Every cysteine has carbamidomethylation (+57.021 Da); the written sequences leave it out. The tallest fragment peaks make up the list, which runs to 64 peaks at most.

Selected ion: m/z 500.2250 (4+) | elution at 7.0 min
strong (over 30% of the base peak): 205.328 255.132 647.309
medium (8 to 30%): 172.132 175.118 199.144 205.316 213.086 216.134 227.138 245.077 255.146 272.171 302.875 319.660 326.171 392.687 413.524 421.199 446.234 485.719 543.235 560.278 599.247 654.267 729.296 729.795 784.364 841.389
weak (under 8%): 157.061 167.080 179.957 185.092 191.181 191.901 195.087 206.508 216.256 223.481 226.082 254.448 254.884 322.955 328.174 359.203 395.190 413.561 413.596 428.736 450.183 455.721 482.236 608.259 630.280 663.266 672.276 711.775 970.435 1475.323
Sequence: (+26)-IDASKNEEDEGHSNSSPR
Match confidence: fairly confident, 90%
Modified residues: an acetaldehyde adduct on the N-terminus
Monoisotopic mass: 1996.8722 Da
Cleavages seen: 14 of 17
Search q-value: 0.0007
Species: Mus musculus
Observed mass: 1996.871 Da
Order not fixed by the main ion series: I1-D2, S4-K5
Peak assignments: 175.118 -> y1+ +R, 272.171 -> y2+ +P, 359.203 -> y3+ +S, 446.234 -> y4+ +S, 560.278 -> y5+ +N, 647.309 -> y6+ +S, 784.364 -> y7+ +H, 392.687 -> y7++, 841.389 -> y8+ +G, 421.199 -> y8++, 970.435 -> y9+ +E, 485.719 -> y9++, 543.235 -> y10++ +D, 672.276 -> y12++ +EE, 729.296 -> y13++ +N, 255.132 -> b2+ +(+26)-ID, 326.171 -> b3+ +A, 328.174 -> b6++ +SKN, 255.146 -> y2-NH3+, 630.280 -> y6-NH3+, 663.266 -> y12-H2O++, 395.190 -> b4-H2O+, 319.660 -> b6-NH3++, 599.247 -> b11-NH3++, 227.138 -> a2+, 167.080 -> int SP-H2O, 185.092 -> int SP, 195.087 -> int GH, 216.134 -> int SK, 245.077 -> int ED, 729.795 -> y13++ M+1

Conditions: The sample analysed here came from Mus musculus. Recorded for this sample: treatment: anti-MCCA antibody pull-down. Enzymatic digestion was performed using trypsin. Instrument: Q Exactive, HCD.